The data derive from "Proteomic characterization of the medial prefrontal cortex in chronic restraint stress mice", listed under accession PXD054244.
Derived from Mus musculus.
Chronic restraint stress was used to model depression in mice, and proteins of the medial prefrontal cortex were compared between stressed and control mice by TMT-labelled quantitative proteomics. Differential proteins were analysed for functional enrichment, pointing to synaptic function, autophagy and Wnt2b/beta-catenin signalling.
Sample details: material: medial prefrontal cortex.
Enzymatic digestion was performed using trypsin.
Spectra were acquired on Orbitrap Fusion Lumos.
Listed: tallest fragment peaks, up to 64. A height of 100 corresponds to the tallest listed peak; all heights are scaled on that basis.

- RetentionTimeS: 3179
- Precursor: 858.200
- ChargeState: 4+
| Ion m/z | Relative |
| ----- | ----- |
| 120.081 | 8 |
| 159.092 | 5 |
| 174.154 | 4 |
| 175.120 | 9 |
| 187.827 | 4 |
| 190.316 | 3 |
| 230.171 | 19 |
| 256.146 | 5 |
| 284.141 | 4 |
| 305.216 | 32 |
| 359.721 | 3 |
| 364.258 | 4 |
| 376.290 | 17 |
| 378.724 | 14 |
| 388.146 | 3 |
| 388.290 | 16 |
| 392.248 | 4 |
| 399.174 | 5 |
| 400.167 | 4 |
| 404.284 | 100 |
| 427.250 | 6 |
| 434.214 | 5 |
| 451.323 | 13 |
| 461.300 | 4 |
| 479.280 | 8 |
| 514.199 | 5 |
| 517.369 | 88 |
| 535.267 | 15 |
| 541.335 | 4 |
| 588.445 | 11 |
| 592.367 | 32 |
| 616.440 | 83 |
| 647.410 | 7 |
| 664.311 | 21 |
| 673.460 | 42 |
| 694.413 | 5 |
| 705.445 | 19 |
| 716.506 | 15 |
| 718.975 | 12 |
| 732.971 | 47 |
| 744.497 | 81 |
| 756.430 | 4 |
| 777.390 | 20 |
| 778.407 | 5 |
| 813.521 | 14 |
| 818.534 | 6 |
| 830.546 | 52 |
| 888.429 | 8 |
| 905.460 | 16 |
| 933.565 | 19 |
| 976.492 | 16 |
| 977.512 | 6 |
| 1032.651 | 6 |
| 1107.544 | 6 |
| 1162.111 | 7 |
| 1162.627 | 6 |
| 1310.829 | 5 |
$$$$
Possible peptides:
1) [TMTpro]-SSILLDVK[TMTpro]PWDDETDMAQLETC[Carbamidomethyl]VR, very strong
Mods: a TMTpro tag on the N-terminus, a TMTpro tag on K8 and carbamidomethylation on C22
Formula: C136[13C]14H243N33[15N]4O49S2
Calculated mass: 3428.7453 Da
Bonds covered: 15 of 23
Taxon: Mus musculus
Measured neutral mass: 3428.771 Da
Order not shown by the fragments: V7-K8, P9-D15, C22-V23
Peak labels:
ion	m/z
b8²⁺	732.971
intact tag	305.216
b3	592.367
y5	664.311
y6	777.390
b6	933.565
b4	705.445
y7	905.460
y8	976.492
y4	535.267
y1	175.120
b2	479.280
y7-NH3	888.429
b15²⁺	1162.111
int(DVK[TMTpro])	647.410
b5	818.534
y9	1107.544
imm W	159.092
int(PWDD)	514.199
y3	434.214
b1	392.248
a1	364.258